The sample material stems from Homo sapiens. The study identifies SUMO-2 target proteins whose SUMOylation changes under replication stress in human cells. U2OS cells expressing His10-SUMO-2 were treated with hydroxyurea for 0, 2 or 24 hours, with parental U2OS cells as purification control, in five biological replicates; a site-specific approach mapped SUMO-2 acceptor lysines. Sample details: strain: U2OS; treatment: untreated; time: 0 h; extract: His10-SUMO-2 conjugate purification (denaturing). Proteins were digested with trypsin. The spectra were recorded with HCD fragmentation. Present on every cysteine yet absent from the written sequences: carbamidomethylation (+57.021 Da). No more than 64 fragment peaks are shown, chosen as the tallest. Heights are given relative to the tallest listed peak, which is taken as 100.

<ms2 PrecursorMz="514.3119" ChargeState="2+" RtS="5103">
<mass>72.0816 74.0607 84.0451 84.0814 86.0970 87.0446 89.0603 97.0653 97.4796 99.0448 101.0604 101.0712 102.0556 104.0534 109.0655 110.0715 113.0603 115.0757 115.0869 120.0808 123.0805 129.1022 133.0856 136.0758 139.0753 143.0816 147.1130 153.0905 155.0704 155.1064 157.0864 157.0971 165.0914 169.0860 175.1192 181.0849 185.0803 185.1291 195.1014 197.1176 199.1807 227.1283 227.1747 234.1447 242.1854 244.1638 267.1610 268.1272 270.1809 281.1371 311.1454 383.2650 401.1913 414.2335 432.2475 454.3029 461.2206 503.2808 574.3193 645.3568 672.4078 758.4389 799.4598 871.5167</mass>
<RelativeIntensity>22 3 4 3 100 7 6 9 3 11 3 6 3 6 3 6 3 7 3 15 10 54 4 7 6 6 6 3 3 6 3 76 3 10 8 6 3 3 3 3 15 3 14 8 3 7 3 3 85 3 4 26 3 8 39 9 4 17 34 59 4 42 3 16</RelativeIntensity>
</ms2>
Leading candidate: (carb)-ILLAAAPTSK, 0.99
Modified residues: carbamylation on the N-terminus
Chemical formula: C46H82N12O14
Calculated mass: 1026.6073 Da
Precursor mass error: +1.8 ppm
Share of listed intensity explained: 74%
Precursor neutral mass: 1026.609 Da
Marked peaks: 74.0607 imm(T) | 84.0814 imm(K-NH3) | 86.0970 imm(L/I) | 115.0869 int(AA-CO) | 129.1022 a1+ | 143.0816 int(AA) | 147.1130 y1+ | 157.0971 b1+ | 185.1291 int(LA) | 199.1807 int(LL-CO) | 227.1747 int(LL) | 234.1447 y2+ | 242.1854 a2+ | 270.1809 b2+ | 383.2650 b3+ | 414.2335 y4-H2O+ | 432.2475 y4+ | 454.3029 b4+ | 503.2808 y5+ | 574.3193 y6+ | 645.3568 y7+ | 758.4389 y8+ | 871.5167 y9+